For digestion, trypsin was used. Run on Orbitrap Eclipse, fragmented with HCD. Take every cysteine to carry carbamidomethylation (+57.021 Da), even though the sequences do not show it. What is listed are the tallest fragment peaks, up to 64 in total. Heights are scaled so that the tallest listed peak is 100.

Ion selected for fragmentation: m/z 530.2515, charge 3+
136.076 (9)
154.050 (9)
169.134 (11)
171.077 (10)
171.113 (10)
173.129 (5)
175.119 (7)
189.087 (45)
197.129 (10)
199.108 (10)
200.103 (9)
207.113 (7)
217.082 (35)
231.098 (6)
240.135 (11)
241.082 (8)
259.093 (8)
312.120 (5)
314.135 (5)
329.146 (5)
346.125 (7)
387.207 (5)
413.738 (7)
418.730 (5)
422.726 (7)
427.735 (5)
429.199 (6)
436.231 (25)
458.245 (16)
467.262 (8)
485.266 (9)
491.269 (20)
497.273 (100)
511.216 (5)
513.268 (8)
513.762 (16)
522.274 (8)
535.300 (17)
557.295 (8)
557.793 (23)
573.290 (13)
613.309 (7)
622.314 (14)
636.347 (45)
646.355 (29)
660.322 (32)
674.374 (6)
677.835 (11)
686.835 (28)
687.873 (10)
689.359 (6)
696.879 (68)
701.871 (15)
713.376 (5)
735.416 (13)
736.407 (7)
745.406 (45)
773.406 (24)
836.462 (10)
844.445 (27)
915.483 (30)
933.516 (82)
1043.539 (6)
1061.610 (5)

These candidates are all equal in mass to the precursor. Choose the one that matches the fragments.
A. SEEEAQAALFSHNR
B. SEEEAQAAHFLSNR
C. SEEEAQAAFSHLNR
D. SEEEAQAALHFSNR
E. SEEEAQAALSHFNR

Answer: E
For the b and y ions, the match counts are 15 for A, 15 for B, 14 for C, 15 for D and 17 for E.

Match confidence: secure, 99%
Interpreted peaks:
y1	175.119
a2	189.087
b2	217.082
internal-EAQ	329.146
b3	346.125
y6^2	387.207
y7^2	422.726
y3	436.231
y8^2	458.245
y9-18^2	513.268
y9-17^2	513.762
y9^2	522.274
y10^2	557.793
y4	573.290
y11-18^2	613.309
y11^2	622.314
y5	660.322
y12-18^2	677.835
y12^2	686.835
y6	773.406
y7	844.445
y8	915.483
y9	1043.539